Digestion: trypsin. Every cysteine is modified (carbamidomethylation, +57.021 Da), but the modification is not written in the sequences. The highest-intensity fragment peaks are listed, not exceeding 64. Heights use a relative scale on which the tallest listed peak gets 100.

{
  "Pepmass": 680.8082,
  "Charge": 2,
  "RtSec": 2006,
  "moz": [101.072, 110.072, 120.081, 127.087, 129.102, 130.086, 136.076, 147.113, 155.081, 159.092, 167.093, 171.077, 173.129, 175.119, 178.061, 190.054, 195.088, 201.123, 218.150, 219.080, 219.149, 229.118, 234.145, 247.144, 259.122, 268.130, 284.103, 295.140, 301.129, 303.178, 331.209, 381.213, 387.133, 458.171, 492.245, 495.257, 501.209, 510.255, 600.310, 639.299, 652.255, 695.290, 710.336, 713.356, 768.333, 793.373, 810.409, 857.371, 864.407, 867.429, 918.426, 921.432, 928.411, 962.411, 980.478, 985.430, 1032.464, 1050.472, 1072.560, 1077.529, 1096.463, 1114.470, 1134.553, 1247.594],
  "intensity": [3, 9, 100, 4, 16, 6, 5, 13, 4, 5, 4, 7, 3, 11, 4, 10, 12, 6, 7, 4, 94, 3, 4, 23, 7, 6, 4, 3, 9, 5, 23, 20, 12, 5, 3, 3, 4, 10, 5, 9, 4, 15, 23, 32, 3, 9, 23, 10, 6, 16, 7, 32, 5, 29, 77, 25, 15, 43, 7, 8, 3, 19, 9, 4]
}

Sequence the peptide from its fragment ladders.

The precursor is at m/z 680.8082, its charge is 2+, and its neutral mass is 1359.602 Da.

y-ion ladder, read starting at the C-terminus, from H2O plus a proton (19.018):
y1 147.113: +128.095 = K
y2 218.150: +71.037 = A
y3 381.213: +163.063 = Y
y4 510.255: +129.042 = E
y5 639.299: +129.044 = E
y6 710.336: +71.037 = A
y7 857.371: +147.035 = M(+15.99)
y8 928.411: +71.040 = A
y9 985.430: +57.019 = G
y10 1114.470: +129.040 = E
Mass difference, last y ion to MH+: 246.14 = tentatively F + V, order unknown

These singly charged ions give only part of the sequence: <246.14>EGAM[Oxidation]AEEYAK.

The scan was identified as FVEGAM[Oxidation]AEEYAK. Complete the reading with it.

FV weighs 246.137, for the gap of 246.14.
The peptide's calculated mass is 1359.602 Da.

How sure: very strong, 99%
Marked peaks: {"F immonium": 120.081, "y1-H2O": 129.102, "y1-NH3": 130.086, "Y immonium": 136.076, "y1": 147.113, "y2-NH3": 201.123, "y2": 218.150, "int. AM[Oxidation]": 219.080, "a2": 219.149, "int. VE": 229.118, "b2": 247.144, "y3": 381.213, "y4-H2O": 492.245, "y4": 510.255, "y5": 639.299, "y6": 710.336, "y7-CH4SO": 793.373, "y7": 857.371, "y8-CH4SO": 864.407, "y9-CH4SO": 921.432, "y8": 928.411, "y9": 985.430, "y10-CH4SO": 1050.472, "y10-H2O": 1096.463, "y10": 1114.470}